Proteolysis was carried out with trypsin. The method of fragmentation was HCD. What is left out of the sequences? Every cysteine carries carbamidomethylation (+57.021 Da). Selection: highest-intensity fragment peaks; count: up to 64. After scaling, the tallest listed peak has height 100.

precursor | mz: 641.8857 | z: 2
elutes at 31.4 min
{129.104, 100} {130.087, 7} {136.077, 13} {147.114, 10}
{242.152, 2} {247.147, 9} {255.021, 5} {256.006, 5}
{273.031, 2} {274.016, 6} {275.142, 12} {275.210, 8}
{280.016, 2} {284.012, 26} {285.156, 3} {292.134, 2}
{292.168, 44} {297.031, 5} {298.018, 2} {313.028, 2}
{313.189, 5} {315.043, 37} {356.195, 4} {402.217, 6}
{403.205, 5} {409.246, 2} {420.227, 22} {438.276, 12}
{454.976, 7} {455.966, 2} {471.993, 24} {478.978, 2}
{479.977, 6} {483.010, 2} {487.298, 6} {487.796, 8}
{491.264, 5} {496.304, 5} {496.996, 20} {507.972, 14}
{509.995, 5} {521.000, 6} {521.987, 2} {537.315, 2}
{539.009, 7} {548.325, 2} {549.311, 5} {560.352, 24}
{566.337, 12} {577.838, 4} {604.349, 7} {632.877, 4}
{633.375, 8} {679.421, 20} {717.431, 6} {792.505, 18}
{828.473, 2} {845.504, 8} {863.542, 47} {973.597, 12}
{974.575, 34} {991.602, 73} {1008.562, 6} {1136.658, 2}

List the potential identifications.
YKQALLQYKK (0.99)

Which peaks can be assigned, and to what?
y1-H2O 129.104
y1-NH3 130.087
imm(Y) 136.077
y1 147.114
internal-LQ 242.152
b2-NH3 275.142
y2 275.210
b2 292.168
internal-QAL 313.189
b3-H2O 402.217
b3-NH3 403.205
b3 420.227
y3 438.276
y8-NH3^2+ 487.796
b4 491.264
y8^2+ 496.304
y4-H2O 548.325
y4-NH3 549.311
y9^2+ 560.352
y4 566.337
b5 604.349
prec-H2O^2+ 632.877
prec-NH3^2+ 633.375
y5 679.421
b6 717.431
y6 792.505
b7-NH3 828.473
b7 845.504
y7 863.542
y8-NH3 974.575
y8 991.602
b8 1008.562
b9 1136.658

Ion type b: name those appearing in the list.
b2, b3, b4, b5, b6, b7, b8 and b9.

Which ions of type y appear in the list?
y1, y2, y3, y4, y5, y6, y7, y8 and y9.

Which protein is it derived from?
Peptidyl-prolyl cis-trans isomerase FKBP4 (FKBP4, Q02790), residues 286 to 295.

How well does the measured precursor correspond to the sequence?
theoretical_mz=641.8795; error=+9.6 ppm.